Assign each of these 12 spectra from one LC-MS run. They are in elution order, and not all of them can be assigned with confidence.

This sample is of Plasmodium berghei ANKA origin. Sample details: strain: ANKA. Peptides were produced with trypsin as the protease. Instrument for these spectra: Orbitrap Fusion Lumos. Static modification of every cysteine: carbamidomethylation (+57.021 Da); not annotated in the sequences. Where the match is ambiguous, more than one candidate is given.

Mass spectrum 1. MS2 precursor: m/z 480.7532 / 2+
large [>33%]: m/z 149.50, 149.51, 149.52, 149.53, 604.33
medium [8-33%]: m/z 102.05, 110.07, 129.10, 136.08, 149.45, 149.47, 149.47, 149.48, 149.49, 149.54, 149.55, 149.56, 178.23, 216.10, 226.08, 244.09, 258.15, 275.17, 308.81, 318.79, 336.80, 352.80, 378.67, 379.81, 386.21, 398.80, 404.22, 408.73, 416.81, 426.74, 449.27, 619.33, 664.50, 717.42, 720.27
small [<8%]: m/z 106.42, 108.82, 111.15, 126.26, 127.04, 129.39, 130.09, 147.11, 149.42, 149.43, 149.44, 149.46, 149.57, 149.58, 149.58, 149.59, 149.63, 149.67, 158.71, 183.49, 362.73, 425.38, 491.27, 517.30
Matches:
  NEISIEQK	0.99
Assigned peaks: 604.33 y5, 717.42 y6, 386.21 y3-H2O, 216.10 a2, 244.09 b2, 129.10 y1-H2O, 275.17 y2, 226.08 b2-H2O, 404.22 y3, 258.15 y2-NH3, 102.05 immonium E, 517.30 y4, 147.11 y1, 130.09 y1-NH3

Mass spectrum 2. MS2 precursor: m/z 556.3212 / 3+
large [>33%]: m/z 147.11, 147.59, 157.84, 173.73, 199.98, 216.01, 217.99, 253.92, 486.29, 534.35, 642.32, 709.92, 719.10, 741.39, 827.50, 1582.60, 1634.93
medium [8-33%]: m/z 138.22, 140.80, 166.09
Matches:
  RIEENVVVNKPIEK	0.90
Assigned peaks: 642.32 b5, 741.39 b6, 486.29 y4, 827.50 y7, 147.11 y1

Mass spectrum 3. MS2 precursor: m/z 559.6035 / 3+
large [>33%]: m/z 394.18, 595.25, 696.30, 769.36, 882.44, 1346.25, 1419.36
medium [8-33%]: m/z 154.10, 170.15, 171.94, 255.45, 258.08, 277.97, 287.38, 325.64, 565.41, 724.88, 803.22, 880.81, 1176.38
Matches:
  FSNKYEIVTNSCSK	0.90
Assigned peaks: 696.30 y6, 769.36 b6, 882.44 b7, 394.18 y3, 595.25 y5

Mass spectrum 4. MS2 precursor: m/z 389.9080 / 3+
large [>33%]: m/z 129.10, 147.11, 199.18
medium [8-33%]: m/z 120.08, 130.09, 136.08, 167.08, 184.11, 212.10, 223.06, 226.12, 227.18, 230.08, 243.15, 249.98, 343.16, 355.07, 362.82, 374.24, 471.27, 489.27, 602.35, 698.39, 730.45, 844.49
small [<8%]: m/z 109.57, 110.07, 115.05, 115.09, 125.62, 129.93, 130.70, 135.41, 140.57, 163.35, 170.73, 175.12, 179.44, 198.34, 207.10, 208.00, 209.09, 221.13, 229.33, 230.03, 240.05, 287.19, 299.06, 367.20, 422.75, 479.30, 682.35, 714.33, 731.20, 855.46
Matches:
  IIPNKIDNIK	0.99
Assigned peaks: 199.18 a2, 129.10 y1-H2O, 147.11 y1, 212.10 internal PN, 602.35 y5, 471.27 y8^2, 730.45 y6, 130.09 y1-NH3, 343.16 internal IDN, 844.49 y7, 489.27 y4, 374.24 y3, 243.15 internal NK, 230.08 internal DN, 184.11 internal PN-CO, 227.18 b2, 682.35 internal PNKIDN, 422.75 y7^2

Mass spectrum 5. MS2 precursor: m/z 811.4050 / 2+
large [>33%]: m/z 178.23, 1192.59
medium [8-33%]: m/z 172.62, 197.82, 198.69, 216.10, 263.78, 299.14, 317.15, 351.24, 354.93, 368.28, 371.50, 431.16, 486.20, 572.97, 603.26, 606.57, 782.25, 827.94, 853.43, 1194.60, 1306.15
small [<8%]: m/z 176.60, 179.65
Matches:
  TNTLSSTNNSDNLLK	0.60
Assigned peaks: 1192.59 y11, 216.10 b2, 317.15 b3, 299.14 b3-H2O

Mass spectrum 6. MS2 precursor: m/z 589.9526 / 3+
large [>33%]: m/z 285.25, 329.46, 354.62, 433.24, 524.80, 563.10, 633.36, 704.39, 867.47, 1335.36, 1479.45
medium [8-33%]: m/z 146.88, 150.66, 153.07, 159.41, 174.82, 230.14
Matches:
  TKEESYYYASLTANK	0.90
Assigned peaks: 433.24 y4, 633.36 y6, 704.39 y7, 867.47 y8

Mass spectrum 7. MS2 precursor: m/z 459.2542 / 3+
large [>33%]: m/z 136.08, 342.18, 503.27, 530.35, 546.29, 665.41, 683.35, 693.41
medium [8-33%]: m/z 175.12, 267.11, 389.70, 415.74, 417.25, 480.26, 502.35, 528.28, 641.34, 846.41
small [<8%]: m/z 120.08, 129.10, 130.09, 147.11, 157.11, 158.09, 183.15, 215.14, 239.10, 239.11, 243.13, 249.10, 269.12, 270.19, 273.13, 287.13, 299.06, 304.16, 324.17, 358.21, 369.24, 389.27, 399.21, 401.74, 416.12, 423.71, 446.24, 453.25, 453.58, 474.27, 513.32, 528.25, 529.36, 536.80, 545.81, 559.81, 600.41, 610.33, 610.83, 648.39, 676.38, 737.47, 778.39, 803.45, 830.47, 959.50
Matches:
  RLFLYHEIER	0.99
Assigned peaks: 693.41 b5, 546.29 y4, 530.35 b4, 136.08 immonium Y, 665.41 a5, 342.18 y5^2, 683.35 y5, 417.25 y3, 175.12 y1, 502.35 a4, 480.26 b7^2, 415.74 b6^2, 846.41 y6, 267.11 internal HE, 528.28 y4-H2O, 120.08 immonium F, 304.16 y2, 453.58 precursor-NH3^3, 287.13 y2-NH3, 389.27 a3, 423.71 y6^2, 158.09 y1-NH3, 676.38 b5-NH3, 830.47 b6, 513.32 b4-NH3, 215.14 internal EI-CO, 270.19 b2, 239.11 internal HE-CO, 610.83 y9^2+i, 157.11 y1-H2O, 453.25 precursor-H2O^3, 610.33 y9^2, 536.80 b8^2, 243.13 internal EI, 249.10 internal HE-H2O

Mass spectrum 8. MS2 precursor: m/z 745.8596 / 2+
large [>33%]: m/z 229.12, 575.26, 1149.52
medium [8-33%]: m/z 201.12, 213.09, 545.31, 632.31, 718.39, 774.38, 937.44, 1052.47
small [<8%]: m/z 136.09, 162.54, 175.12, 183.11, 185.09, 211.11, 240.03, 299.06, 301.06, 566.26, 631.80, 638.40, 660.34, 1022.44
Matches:
  EVLPDYNDEQIR	0.99
Assigned peaks: 1149.52 y9, 575.26 y9^2, 229.12 b2, 937.44 y7, 201.12 a2, 1052.47 y8, 774.38 y6, 545.31 y4, 213.09 internal PD, 632.31 y10^2+i, 211.11 b2-H2O, 660.34 y5, 631.80 y10^2, 566.26 y9-H2O^2, 185.09 internal PD-CO, 175.12 y1

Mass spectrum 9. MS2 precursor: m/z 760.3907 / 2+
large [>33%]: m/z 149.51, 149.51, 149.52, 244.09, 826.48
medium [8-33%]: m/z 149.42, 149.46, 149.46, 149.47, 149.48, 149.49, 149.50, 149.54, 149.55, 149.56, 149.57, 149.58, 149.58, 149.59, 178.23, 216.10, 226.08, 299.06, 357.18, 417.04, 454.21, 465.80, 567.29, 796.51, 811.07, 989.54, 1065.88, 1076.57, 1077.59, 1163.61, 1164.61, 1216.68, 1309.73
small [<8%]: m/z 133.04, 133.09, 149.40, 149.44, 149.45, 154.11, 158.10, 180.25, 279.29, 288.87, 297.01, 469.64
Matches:
  NEISSYPQNNILK	0.90
Assigned peaks: 244.09 b2, 826.48 y7, 1164.61 y10+i, 1163.61 y10, 357.18 b3, 216.10 a2, 989.54 y8, 1076.57 y9, 567.29 internal PQNNI, 226.08 b2-H2O, 454.21 internal PQNN

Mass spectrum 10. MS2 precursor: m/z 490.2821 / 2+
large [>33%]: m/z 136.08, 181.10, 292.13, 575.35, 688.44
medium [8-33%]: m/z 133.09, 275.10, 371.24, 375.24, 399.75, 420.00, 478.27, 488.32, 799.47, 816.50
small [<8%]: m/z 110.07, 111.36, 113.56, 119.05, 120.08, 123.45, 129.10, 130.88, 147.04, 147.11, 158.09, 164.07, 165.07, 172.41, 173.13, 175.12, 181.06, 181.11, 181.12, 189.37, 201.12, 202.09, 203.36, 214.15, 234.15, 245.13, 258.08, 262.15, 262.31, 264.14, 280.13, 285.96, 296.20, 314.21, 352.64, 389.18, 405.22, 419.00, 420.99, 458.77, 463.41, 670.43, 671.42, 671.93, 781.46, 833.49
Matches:
  YQLSLISR	0.99
Assigned peaks: 688.44 y6, 136.08 immonium Y, 575.35 y5, 292.13 b2, 799.47 y7-NH3, 275.10 b2-NH3, 375.24 y3, 399.75 y7-H2O^2, 816.50 y7, 488.32 y4, 262.15 y2, 175.12 y1, 405.22 b3, 670.43 y6-H2O, 296.20 internal LSL-H2O, 245.13 y2-NH3, 671.42 y6-NH3, 314.21 internal LSL, 264.14 a2, 158.09 y1-NH3, 201.12 internal LS, 173.13 internal LS-CO

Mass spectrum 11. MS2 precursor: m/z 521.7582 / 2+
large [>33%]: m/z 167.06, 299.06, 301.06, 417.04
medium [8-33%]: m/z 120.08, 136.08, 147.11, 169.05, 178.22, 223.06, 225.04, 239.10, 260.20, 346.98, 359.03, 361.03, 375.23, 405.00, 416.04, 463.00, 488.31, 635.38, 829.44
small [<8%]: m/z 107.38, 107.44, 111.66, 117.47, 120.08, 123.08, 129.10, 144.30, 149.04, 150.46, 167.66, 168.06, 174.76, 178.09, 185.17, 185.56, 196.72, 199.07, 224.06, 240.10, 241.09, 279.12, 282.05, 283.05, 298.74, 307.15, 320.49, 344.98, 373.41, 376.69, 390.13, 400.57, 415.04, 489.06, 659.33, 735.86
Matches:
  EDYFIDLK	0.99
Assigned peaks: 136.08 immonium Y, 120.08 immonium F, 260.20 y2, 375.23 y3, 488.31 y4, 635.38 y5, 147.11 y1, 390.13 b3-H2O, 129.10 y1-H2O

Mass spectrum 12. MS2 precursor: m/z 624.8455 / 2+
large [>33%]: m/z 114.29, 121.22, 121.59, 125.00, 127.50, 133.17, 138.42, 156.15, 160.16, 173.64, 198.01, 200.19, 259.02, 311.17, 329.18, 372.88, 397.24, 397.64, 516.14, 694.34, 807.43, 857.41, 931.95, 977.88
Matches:
  INTLIADDVFK	0.90
Assigned peaks: 694.34 y6, 807.43 y7, 311.17 b3-H2O, 329.18 b3